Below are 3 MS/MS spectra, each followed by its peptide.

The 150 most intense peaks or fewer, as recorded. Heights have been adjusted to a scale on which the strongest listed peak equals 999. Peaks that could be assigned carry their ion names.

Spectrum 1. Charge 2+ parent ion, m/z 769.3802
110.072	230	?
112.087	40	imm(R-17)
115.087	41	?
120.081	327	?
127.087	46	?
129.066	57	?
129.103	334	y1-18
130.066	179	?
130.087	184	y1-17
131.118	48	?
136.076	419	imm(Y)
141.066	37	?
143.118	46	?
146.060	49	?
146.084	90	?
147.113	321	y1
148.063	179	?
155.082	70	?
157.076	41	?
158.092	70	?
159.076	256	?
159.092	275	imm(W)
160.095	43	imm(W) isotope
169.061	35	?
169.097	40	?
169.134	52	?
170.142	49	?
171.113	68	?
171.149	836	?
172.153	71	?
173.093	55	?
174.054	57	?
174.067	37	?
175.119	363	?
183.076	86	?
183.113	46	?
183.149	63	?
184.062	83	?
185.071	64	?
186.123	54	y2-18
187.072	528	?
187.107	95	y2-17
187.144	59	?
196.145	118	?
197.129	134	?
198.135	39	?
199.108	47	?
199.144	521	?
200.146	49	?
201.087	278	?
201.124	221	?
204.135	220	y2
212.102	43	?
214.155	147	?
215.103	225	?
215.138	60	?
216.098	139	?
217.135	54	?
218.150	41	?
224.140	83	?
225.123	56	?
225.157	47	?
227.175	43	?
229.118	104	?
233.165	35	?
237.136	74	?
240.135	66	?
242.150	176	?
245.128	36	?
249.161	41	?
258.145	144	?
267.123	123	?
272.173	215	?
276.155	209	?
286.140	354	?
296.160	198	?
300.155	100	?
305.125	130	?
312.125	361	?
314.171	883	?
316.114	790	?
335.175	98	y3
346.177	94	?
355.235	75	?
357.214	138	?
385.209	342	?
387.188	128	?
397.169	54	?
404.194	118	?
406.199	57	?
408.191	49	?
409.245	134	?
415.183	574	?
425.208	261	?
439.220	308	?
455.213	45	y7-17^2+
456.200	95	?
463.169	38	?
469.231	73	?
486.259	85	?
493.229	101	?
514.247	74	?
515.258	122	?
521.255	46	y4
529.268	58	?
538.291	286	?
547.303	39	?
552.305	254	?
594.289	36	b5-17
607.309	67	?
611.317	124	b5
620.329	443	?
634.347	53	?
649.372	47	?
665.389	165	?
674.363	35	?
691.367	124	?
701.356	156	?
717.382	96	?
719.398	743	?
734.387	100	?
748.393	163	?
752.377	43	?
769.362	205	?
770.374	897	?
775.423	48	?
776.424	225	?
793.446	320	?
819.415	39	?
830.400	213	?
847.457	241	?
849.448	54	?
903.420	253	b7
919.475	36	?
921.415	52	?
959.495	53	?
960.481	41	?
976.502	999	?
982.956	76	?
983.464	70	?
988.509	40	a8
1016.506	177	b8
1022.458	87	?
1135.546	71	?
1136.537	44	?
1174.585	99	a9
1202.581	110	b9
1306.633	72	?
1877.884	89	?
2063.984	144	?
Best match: RLPEDYEIWMGK picked at isotope +1
P(correct): 85%
Modifications: none | Molecular formula: C70H105N17O20S | Matched intensity: 13% | Cleavages seen: 6 of 11

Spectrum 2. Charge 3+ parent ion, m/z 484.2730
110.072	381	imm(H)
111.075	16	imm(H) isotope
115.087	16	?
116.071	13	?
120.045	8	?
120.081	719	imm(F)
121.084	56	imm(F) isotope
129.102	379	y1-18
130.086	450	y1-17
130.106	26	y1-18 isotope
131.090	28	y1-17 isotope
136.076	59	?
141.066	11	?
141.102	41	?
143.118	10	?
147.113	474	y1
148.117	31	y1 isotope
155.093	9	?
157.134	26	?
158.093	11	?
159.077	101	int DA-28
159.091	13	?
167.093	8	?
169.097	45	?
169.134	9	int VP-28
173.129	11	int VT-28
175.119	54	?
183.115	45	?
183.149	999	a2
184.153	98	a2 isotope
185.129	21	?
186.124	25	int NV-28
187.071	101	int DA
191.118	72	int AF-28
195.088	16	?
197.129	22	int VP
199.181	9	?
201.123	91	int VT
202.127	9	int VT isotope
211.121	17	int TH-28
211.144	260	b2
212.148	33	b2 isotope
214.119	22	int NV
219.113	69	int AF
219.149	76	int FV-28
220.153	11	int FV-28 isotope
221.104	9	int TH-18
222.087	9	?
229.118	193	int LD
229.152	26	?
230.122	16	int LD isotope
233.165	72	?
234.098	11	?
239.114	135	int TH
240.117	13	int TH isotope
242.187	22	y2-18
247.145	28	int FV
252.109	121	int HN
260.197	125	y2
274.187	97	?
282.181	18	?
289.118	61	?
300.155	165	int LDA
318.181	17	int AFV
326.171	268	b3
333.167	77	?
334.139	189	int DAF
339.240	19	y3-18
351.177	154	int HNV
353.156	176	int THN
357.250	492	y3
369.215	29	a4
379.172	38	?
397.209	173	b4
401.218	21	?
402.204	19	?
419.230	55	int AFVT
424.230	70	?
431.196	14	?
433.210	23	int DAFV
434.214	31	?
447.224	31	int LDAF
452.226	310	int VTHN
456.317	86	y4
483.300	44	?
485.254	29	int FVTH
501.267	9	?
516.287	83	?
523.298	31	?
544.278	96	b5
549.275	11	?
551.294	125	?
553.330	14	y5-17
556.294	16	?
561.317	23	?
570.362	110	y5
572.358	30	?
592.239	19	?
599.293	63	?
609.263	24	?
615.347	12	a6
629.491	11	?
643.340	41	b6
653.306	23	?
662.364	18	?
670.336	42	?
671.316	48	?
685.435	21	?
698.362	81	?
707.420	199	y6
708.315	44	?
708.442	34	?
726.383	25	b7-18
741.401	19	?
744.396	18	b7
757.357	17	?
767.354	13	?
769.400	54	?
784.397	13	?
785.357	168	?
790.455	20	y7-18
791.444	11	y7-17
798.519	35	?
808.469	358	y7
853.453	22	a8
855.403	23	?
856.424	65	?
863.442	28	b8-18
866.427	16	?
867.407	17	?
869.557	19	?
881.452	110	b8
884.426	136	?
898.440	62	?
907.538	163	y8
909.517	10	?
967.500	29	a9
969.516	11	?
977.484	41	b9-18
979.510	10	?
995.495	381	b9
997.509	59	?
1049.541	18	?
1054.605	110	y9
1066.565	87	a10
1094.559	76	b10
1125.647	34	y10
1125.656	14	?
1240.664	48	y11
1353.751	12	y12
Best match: PLDAFVTHNVPLK
P(correct): 99%
Modifications: none | Molecular formula: C68H107N17O18 | Matched intensity: 79% | Cleavages seen: 12 of 12 | Cleavage: one end was not made by the enzyme

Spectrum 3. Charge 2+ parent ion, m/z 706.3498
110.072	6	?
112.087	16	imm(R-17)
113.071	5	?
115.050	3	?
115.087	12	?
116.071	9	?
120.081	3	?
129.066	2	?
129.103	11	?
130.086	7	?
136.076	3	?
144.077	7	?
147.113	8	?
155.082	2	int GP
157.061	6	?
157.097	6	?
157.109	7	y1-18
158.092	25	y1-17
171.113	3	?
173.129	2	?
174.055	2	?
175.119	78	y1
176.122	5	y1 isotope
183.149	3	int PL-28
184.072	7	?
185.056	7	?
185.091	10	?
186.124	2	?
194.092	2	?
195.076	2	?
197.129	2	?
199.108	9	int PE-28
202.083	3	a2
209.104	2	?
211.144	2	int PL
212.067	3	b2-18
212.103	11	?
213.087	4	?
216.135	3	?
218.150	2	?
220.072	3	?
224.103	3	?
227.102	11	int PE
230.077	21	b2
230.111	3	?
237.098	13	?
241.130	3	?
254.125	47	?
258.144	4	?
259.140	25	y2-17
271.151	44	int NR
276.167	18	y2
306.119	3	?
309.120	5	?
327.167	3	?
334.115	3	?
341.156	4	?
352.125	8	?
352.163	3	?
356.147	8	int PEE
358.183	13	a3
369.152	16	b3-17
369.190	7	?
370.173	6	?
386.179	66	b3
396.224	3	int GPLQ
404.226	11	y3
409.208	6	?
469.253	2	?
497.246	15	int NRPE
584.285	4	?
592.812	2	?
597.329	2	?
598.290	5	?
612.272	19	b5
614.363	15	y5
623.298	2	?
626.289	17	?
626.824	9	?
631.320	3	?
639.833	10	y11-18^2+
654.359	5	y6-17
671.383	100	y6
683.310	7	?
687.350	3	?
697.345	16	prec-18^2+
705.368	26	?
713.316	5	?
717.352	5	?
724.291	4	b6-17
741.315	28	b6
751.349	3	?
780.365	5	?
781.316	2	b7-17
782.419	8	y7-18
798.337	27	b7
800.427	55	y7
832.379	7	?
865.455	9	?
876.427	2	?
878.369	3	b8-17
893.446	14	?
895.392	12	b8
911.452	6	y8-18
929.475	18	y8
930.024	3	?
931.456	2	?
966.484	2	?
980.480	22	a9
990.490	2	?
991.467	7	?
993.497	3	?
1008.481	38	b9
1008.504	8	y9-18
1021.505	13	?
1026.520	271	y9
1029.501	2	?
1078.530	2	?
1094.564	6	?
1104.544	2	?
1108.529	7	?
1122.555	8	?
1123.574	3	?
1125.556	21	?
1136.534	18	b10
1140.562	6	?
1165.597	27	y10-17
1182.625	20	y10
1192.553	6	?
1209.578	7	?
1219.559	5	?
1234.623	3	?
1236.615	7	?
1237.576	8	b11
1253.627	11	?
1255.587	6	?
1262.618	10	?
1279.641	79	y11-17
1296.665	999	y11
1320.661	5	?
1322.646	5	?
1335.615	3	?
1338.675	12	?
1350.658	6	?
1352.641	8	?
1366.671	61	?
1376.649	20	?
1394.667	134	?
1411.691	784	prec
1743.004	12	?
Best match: N(deam)NRPEEGPLQTR
P(correct): 90%
Competing matches: NN(deam)RPEEGPLQTR (5%)
The fragments leave the site open.
Modifications: deamidation on N1 | Molecular formula: C57H94N20O22 | Matched intensity: 79% | Cleavages seen: 11 of 11

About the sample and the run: The study's record names Spodoptera frugiperda and Trichoplusia ni. The digestion used trypsin. Fragment m/z values are singly charged equivalents where a charge could be assigned, and as recorded otherwise.